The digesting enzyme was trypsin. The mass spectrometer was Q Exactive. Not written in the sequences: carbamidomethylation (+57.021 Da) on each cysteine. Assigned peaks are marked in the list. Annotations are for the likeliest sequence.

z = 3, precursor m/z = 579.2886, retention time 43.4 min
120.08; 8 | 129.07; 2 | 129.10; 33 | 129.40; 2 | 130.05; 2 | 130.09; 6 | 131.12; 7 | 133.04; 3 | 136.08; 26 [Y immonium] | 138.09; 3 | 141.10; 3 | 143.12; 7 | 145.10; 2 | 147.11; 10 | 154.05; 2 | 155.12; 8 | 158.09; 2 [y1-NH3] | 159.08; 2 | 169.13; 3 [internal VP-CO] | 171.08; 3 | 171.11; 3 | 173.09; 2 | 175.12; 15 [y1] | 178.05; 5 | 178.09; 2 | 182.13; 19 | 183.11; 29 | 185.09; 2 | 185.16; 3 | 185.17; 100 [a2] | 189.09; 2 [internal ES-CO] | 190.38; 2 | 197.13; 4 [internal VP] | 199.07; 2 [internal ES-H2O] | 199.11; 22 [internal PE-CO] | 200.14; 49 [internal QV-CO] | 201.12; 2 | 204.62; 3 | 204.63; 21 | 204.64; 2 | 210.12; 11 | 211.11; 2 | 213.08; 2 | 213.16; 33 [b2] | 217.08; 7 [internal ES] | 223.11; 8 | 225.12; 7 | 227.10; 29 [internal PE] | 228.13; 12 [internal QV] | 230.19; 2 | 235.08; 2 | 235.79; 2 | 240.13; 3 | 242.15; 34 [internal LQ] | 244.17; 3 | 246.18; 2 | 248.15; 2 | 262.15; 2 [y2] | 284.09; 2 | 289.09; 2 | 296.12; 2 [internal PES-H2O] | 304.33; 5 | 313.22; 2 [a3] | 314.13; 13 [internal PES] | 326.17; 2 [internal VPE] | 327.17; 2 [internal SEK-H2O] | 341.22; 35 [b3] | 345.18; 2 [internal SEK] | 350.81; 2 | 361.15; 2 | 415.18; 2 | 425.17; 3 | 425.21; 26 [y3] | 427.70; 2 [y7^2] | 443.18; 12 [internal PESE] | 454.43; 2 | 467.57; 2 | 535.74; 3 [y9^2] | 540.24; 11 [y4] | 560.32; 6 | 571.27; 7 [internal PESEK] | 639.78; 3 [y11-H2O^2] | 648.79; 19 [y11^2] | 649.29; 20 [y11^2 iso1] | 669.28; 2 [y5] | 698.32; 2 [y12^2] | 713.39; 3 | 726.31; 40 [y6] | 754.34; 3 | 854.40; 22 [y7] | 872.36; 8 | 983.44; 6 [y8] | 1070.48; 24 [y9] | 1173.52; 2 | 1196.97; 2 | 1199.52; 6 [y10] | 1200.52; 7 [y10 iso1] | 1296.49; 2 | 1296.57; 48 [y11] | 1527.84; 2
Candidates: {"VLQVPESEKGEDYSR": "99%"}
Formula: C74H118N20O28
Error: +0.9 ppm
Matched intensity: 70%
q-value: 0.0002